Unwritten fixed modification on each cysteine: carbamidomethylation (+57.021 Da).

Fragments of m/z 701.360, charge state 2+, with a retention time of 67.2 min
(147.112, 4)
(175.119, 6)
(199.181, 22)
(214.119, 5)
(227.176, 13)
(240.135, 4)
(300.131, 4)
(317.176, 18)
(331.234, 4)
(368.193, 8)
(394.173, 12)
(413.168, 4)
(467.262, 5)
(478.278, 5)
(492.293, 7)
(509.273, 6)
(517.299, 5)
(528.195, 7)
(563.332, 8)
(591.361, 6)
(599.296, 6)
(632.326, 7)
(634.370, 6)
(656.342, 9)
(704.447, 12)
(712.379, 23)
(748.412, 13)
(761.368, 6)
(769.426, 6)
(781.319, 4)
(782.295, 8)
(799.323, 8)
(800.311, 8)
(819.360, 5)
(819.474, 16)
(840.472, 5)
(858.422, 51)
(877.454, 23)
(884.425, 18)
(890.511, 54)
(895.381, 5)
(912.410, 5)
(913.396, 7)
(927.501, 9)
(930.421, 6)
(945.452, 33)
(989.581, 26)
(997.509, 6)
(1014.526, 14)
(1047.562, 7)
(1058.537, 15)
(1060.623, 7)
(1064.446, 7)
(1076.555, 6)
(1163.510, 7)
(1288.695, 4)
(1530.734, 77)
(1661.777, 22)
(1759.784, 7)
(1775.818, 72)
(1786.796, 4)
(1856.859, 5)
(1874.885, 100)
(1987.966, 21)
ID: (-17.03)-QGVSGLENAAGFIR, 0.90
Elemental formula: C61H96N18O20
Calculated mass: 1400.7048 Da
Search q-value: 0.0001
Protein match: Ribosome-binding factor A (rbfA, A0A0B7H1K7)
Residues the ladder does not order: Q1-S4, G5-L6, G11-I13
Assignments:
877.454	y8
748.412	y7
394.173	b5-H2O
563.332	y5
1047.562	y10
492.293	y4
175.119	y1
634.370	y6
240.135	a3
Probably co-isolated: LGGNAVADIIVFGR/2 at m/z 701.40, with y4 478.278, y5 591.361, y6 704.447, y7 819.474, y8 890.511, y9 989.581, y10 1060.623

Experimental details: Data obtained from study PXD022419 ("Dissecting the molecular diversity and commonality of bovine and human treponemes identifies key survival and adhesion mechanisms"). Recorded for this sample: organism: Treponema phagedenis; material: cell pellet. The digestion used trypsin. Acquisition was done on Q Exactive.